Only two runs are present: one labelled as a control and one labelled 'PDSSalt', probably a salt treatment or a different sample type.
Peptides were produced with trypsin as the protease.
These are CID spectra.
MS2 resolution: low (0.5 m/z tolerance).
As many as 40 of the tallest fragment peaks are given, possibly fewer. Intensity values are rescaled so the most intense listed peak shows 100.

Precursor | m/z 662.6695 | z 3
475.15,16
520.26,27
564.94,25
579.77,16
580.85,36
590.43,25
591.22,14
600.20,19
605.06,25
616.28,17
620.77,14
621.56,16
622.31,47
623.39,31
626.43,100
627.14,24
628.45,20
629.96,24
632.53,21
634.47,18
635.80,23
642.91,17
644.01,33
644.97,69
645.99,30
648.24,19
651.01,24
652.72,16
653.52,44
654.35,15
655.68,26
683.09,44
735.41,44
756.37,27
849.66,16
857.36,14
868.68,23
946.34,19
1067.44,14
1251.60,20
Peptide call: VGLYYDGVEALALFDGQR
Match confidence: uncertain, 60%
Observed mass: 1984.987 Da
Labelled peaks:
- 475.15: y4
- 622.31: y5
- 626.43: b12^2+
- 683.09: b13^2+
- 735.41: y6
- 756.37: b14^2+
- 1067.44: b10
- 1251.60: b12